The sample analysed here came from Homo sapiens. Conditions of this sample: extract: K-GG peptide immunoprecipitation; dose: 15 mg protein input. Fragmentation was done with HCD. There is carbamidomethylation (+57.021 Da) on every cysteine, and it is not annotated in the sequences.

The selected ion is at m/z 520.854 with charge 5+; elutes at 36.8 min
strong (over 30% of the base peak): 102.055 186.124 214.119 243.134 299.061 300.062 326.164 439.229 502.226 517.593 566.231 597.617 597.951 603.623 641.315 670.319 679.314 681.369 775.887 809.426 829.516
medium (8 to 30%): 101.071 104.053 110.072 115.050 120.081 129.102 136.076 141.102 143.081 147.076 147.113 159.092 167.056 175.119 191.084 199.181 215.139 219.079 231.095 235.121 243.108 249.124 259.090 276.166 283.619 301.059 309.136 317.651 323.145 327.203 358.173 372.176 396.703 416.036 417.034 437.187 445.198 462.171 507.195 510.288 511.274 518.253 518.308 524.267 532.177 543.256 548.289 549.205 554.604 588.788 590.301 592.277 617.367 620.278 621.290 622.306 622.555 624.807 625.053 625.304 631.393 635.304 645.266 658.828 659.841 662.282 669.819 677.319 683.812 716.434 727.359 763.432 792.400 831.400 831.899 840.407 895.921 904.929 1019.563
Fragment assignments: 566.231 = b5, 641.315 = y15+++, 775.887 = y12++, 186.124 = y3-H2O++, 597.951 = b15+++, 679.314 = b6, 517.593 = y12+++, 603.623 = y14+++, 102.055 = E immonium, 904.929 = y14++, 110.072 = H immonium, 136.076 = Y immonium, 658.828 = y10++, 510.288 = y8++, 1019.563 = y8, 372.176 = internal LEE, 727.359 = y11++, 840.407 = y13++, 831.899 = y13-NH3++, 549.205 = b5-NH3, 283.619 = b5++, 831.400 = y13-H2O++, 590.301 = y9++, 323.145 = b3, 437.187 = b4, 895.921 = y14-H2O++, 792.400 = b7, 396.703 = b7++, 662.282 = b6-NH3
Proposed peptide: NAHNEILEEPHHCPLQ(+0.98)KYTRL [0.90]
Modifications: deamidation on Q16
Monoisotopic mass: 2599.2602 Da
Matched intensity: 36%
Backbone bonds with an ion: 12 of 20
Observed mass: 2599.234 Da